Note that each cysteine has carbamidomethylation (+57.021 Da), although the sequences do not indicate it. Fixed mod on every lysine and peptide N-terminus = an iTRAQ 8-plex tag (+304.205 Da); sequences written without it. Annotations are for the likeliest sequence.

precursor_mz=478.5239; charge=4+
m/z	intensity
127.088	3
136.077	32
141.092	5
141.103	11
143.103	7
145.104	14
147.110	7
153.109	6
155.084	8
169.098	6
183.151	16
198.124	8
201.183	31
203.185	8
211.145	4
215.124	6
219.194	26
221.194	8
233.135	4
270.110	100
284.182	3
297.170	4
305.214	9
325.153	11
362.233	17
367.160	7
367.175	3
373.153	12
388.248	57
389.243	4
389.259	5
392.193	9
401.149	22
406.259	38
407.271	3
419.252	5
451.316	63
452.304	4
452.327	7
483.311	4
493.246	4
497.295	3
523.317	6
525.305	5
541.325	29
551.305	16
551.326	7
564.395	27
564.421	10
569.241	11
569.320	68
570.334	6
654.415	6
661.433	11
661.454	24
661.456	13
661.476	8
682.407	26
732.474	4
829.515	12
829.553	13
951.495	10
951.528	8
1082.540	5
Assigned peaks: y1 +K 451.316, y2 +L 564.395, y3 +P 661.456, y5 +PA 829.553, b1 +T 406.259, b2 +Y 569.320, b3 +L 682.407, b6 +PGD 951.495, b7 +M 1082.540, b2-H2O 551.305, a2 541.325, a3 654.415, int. PGDM 401.149, imm(Y) 136.077
Peptide: TYLPGDMPAPLK
Certainty: 99%
Modifications: only the fixed ones; Formula: C74[13C]14H143N19[15N]2O23S; Explained intensity: 40%; Precursor neutral mass: 1910.066 Da; Order not fixed by the main ion series: P4-D6, P8-A9

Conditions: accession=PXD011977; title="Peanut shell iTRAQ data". Taxon: Arachis hypogaea. Recorded for this sample: run type: fraction series; material: shell; extract: high-pH reversed-phase peptide fraction; itraq channels: mixed treatment conditions. The sample was digested using trypsin. Tandem mass spectra were obtained on TripleTOF 5600.